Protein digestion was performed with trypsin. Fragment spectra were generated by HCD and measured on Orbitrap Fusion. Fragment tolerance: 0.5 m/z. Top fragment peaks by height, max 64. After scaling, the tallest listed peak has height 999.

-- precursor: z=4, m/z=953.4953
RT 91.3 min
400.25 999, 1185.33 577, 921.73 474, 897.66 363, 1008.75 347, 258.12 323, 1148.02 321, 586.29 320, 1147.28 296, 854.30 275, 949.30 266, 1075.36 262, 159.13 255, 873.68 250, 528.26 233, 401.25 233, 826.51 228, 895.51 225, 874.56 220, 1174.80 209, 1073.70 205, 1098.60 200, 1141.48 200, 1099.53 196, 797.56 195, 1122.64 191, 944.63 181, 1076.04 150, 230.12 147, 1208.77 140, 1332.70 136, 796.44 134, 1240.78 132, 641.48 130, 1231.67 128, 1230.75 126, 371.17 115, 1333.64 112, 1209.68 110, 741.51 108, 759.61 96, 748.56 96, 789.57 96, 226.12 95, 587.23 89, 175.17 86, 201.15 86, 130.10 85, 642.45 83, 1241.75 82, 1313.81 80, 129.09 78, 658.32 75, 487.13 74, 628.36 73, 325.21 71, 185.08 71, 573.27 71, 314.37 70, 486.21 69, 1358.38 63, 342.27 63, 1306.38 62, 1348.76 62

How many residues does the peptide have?
36 residues.

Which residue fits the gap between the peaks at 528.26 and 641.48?
The step is 113.22; leucine or isoleucine (L/I) has residue mass 113.08 and matches it.

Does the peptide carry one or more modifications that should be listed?
No, there is none to report.

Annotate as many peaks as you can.
y1+ at 175.17, y5+ at 528.26, y6+ at 641.48, y8+ at 826.51, y11+ at 1098.60, y13+ at 1332.70, y30+++ at 1076.04, b5+ at 487.13, b6+ at 586.29, b7++ at 342.27, b8+ at 796.44, b9+ at 895.51, b11+ at 1122.64, b15++ at 797.56, b16++ at 854.30, b17++ at 897.66, b22+++ at 789.57, b24++ at 1313.81, b3-H2O+ at 325.21, b20-H2O++ at 1073.70, b22-H2O++ at 1174.80, y4+ or b4+ at 400.25, parent-H2O++++ at 949.30, immonium W at 159.13, b6+ iso1 at 587.23, y13+ iso1 at 1333.64

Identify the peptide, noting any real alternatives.
ADRGSVPIVNLKDEVLSPSWDSLFSGSQGQLQPGAR - confident

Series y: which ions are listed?
y1, y5, y6, y8, y11, y13 and y30.

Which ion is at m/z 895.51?
The identity of the m/z 895.51 peak is b9+: the first 9 residues (ADRGSVPIV), charge 1+.

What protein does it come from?
Collagen alpha-1(XVIII) chain (Col18a1, P39061), residues 1654 to 1689.